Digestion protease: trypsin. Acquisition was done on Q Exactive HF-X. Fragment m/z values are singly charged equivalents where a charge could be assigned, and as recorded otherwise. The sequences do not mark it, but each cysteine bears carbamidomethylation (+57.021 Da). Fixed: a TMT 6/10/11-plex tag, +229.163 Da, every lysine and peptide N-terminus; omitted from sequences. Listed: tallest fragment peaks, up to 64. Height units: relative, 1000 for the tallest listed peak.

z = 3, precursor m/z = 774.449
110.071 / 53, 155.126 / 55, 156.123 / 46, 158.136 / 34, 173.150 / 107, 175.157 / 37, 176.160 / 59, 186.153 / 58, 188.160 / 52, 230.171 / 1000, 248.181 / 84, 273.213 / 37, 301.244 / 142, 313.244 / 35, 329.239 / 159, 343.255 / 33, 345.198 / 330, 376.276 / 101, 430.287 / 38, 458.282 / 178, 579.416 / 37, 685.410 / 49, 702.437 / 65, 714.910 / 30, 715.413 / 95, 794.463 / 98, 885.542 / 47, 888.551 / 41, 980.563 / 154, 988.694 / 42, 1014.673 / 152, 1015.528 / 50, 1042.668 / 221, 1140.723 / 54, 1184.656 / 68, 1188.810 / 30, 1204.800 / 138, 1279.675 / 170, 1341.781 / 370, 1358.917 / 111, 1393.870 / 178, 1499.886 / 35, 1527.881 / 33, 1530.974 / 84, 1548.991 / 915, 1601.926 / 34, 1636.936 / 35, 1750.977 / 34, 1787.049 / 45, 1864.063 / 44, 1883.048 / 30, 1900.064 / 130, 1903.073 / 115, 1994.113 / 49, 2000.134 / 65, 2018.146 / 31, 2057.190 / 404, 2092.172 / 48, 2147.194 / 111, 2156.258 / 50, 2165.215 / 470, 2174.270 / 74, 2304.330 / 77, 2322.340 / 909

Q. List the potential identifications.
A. VELNKPSDSVGKDVF (confidence 99%)

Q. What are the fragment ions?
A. intact tag at 230.171; a1+ at 301.244; b1+ at 329.239; a2+ at 430.287; b2+ at 458.282; b4+ at 685.410; b9++ at 714.910; y5+ at 794.463; y7+ at 980.563; a5+ at 1014.673; b5+ at 1042.668; y10+ at 1279.675; b8+ at 1341.781; a10+ at 1499.886; b10+ at 1527.881; y11+ at 1636.936; y12+ at 1750.977; y13+ at 1864.063; b13+ at 2057.190; b14+ at 2156.258

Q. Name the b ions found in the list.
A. b1, b2, b4, b5, b8, b9, b10, b13 and b14.